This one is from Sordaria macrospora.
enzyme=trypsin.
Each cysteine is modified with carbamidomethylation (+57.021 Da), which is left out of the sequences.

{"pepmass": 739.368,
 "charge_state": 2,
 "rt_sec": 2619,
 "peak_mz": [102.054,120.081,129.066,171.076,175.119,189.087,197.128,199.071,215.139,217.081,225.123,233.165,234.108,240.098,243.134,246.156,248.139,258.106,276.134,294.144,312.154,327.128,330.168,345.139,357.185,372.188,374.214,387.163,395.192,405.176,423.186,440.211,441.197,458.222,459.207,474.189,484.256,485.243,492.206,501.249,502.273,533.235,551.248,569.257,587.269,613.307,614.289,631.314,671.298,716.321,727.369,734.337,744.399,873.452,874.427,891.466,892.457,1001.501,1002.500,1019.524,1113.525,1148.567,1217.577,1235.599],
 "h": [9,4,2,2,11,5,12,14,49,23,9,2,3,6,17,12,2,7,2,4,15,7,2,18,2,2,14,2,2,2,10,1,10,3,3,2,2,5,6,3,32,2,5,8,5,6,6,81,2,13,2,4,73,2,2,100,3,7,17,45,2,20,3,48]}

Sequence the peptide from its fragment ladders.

For the precursor at m/z 739.368 in charge state 2+, the neutral mass is 1476.721 Da.

y series, read from the C-terminus, beginning at water plus a proton (19.018):
y1 175.119: +156.101 = R
y2 246.156: +71.037 = A
y3 374.214: +128.058 = Q
y4 502.273: +128.059 = Q
y5 631.314: +129.041 = E
y6 744.399: +113.085 = L/I
y7 891.466: +147.067 = F
y8 1019.524: +128.058 = Q
y9 1148.567: +129.043 = E
y10 1235.599: +87.032 = S
Final y -> MH+: 242.13 = maybe E + L/I, or K + N; order not shown

Series: b; read from: N-terminus; start: a proton (1.007):
b2 243.134: +242.127 = maybe E + L/I, or K + N; order not shown
b3 330.168: +87.034 = S
b4 459.207: +129.039 = E
b5 587.269: +128.062 = Q
b6 734.337: +147.068 = F

These singly charged ions give only part of the sequence: (242.127 Da)SEQFLEQQAR. L stands for leucine or isoleucine, which have the same mass.

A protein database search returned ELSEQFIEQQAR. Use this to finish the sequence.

The gap of 242.127 is EL, calculated 242.127.
Total: 1476.721 Da calculated, 1476.721 Da from the precursor.

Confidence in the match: 0.99
Ion assignments: y7 891.466, y5 631.314, y6 744.399, a2 215.139, y10 1235.599, y8 1019.524, y4 502.273, internal SE 217.081, y9 1148.567, internal SEQ 345.139, b2 243.134, y8-NH3 1002.500, b3-H2O 312.154, internal SE-H2O 199.071, y3 374.214, b6-H2O 716.321, y2 246.156, y1 175.119, b4-H2O 441.197, b2-H2O 225.123, a1 102.054, b5-H2O 569.257, internal EQ 258.106, internal SEQ-H2O 327.128, internal EQ-H2O 240.098, y5-H2O 613.307, y5-NH3 614.289, internal SEQF 492.206, internal SE-CO 189.087, y4-NH3 485.243, b5 587.269, b6 734.337, imm(F) 120.081, internal LSEQ 458.222, b4 459.207, y6-NH3 727.369, b3 330.168, internal QF 276.134, y3-NH3 357.185, internal QF-CO 248.139, y7-H2O 873.452, internal EQF-H2O 387.163, internal EQF 405.176